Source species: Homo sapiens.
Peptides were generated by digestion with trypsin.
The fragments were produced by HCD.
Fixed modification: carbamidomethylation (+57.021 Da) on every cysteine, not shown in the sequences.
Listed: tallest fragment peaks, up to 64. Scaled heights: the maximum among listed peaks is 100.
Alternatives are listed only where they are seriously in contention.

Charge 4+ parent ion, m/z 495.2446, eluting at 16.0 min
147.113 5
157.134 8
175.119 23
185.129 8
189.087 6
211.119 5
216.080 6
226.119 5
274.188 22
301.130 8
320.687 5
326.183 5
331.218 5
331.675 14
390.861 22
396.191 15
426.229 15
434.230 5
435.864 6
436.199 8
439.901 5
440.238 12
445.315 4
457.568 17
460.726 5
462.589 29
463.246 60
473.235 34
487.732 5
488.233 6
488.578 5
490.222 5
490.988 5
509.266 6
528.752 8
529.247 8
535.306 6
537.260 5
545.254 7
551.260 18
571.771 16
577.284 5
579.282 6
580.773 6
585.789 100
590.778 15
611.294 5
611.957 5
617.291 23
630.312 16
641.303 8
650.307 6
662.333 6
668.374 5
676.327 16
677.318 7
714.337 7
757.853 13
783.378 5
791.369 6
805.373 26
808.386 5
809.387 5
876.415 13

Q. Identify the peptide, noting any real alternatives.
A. KPTHSQEPQGPEAMERR (99%)

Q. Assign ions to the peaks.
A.
585.789 → y10^2+
473.235 → y8^2+
175.119 → y1
617.291 → y16^3+
390.861 → y10^3+
551.260 → y14^3+
396.191 → y6^2+
331.675 → y5^2+
757.853 → y13^2+
528.752 → y9-NH3^2+
641.303 → y11-H2O^2+
714.337 → y12^2+
662.333 → y5
650.307 → y11^2+
791.369 → y6
577.284 → y10-NH3^2+
226.119 → internal PQ
537.260 → y9^2+
490.988 → precursor-NH3^4+
808.386 → b7
331.218 → y2

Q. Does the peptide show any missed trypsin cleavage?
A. The missed-cleavage count is 1, with no cut after R16.

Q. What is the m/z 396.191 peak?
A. m/z 396.191 is y6^2+: the last 6 residues (EAMERR), charge 2+.